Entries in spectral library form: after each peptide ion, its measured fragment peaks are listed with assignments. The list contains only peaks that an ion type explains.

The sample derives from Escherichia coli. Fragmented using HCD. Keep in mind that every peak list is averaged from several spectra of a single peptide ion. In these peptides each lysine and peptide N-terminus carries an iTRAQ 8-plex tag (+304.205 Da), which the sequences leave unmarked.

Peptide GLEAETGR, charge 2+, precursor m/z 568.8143
102.056 21 immonium E
157.109 6 y1-H2O+
158.093 48 y1-NH3+
175.120 100 y1+
215.116 17 y2-NH3+
232.142 13 y2+
305.210 25 tag ion
316.162 16 y3-NH3+
333.190 43 y3+
362.232 38 b1+
462.233 5 y4+
475.317 19 b2+
533.265 35 y5+
559.807 20 parent-H2O++
604.361 28 b3+
662.312 14 y6+
675.397 15 b4+
775.397 12 y7+
804.441 14 b5+
Estimated confidence: secure, 99%

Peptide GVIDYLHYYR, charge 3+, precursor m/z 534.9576
110.073 100 immonium H
136.077 100 immonium Y
158.094 7 y1-NH3+
175.121 36 y1+
201.125 7 int. ID-CO
223.157 3 int. LH-CO
229.120 8 int. ID
251.152 8 int. LH
273.137 12 int. HY-CO
301.132 15 int. HY
305.212 13 tag ion
319.659 21 y4++
321.158 7 y2-NH3+
338.186 13 y2+
362.234 60 b1+
414.215 7 int. YLH
433.310 24 a2+
461.304 54 b2+
484.224 4 y3-NH3+
501.251 35 y3+
574.387 9 b3+
621.284 5 y4-NH3+
638.310 41 y4+
689.418 47 b4+
751.397 13 y5+
824.489 4 a5+
852.479 9 b5+
914.457 8 y6+
1029.486 9 y7+
Estimated confidence: secure, 99%

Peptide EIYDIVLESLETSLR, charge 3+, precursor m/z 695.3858
102.056 11 immonium E
136.077 29 immonium Y
158.094 6 y1-NH3+
171.077 2 int. TS-H2O
173.130 13 int. SL-CO
175.120 30 y1+
183.114 2 int. SL-H2O
185.166 9 int. IV-CO
189.089 2 int. TS
199.073 5 int. ES-H2O
201.125 12 int. SL
213.161 7 int. IV
215.141 10 int. LE-CO
217.083 2 int. ES
229.121 3 int. DI
243.136 14 int. LE
271.179 4 y2-NH3+
279.100 15 int. YD
288.206 5 y2+
305.212 7 tag ion
312.158 9 int. LES-H2O
330.168 5 int. LES
375.238 8 y3+
392.185 5 int. IYD
434.256 42 b1+
476.287 24 y4+
547.342 31 b2+
605.331 27 y5+
710.405 8 b3+
718.416 14 y6+
787.440 3 y7-H2O+
788.432 2 y7-NH3+
805.450 38 y7+
825.434 100 b4+
916.479 7 y8-H2O+
934.492 32 y8+
938.519 43 b5+
1037.590 23 b6+
1047.576 28 y9+
1146.639 7 y10+
1150.666 2 b7+
Estimated confidence: secure, 99%

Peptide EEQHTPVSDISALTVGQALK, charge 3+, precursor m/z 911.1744
101.072 7 immonium Q
110.072 32 immonium H
169.134 22 int. PV-CO
173.129 11 int. IS-CO
186.088 8 int. GQ
197.129 18 int. PV
201.124 10 int. IS
215.140 4 int. LT
257.125 9 int. GQA
284.161 9 int. PVS
285.157 5 int. VGQ
305.210 15 tag ion
399.189 40 int. PVSD
414.711 16 b4++
434.255 20 b1+
451.317 75 y1+
456.225 7 b5-H2O++
465.235 31 b5++
504.757 5 b6-H2O++
512.273 6 int. PVSDI
513.762 5 b6++
554.290 7 b7-H2O++
563.297 45 b2+
564.402 37 y2+
597.808 7 b8-H2O++
599.304 5 int. PVSDIS
606.815 6 b8++
635.439 31 y3+
655.321 35 b9-H2O++
663.362 5 a3+
664.326 100 b9++
691.354 31 b3+
711.862 7 b10-H2O++
720.868 30 b10++
746.478 5 y4-NH3+
755.378 57 b11-H2O++
763.500 9 y4+
764.383 28 b11++
790.897 43 b12-H2O++
799.903 19 b12++
800.409 25 b12++ isotope
803.496 4 y5-NH3+
820.519 63 y5+
828.415 30 b4+
856.446 7 b13++
897.964 23 b14-H2O++
901.459 8 a5+
919.588 20 y6+
929.463 51 b5+
1020.636 24 y7+
1125.586 7 b7+
1133.722 8 y8+
1291.798 6 y10+
1327.649 9 b9+
Estimated confidence: secure, 99%

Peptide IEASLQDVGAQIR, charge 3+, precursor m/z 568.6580
101.072 49 immonium Q
102.056 27 immonium E
158.093 14 y1-NH3+
175.120 54 y1+
257.125 17 int. GAQ
271.177 13 y2-NH3+
288.205 8 y2+
305.211 35 tag ion
390.301 11 a1+
416.263 9 y3+
418.296 86 b1+
434.737 7 y8-H2O++
487.301 13 y4+
519.345 6 a2+
544.323 100 y5+
547.340 58 b2+
618.379 43 b3+
643.393 55 y6+
687.397 53 b4-H2O+
705.410 48 b4+
758.420 52 y7+
800.489 7 b5-H2O+
818.490 6 b5+
869.450 18 y8-NH3+
886.477 25 y8+
1061.579 10 b7+
Estimated confidence: secure, 99%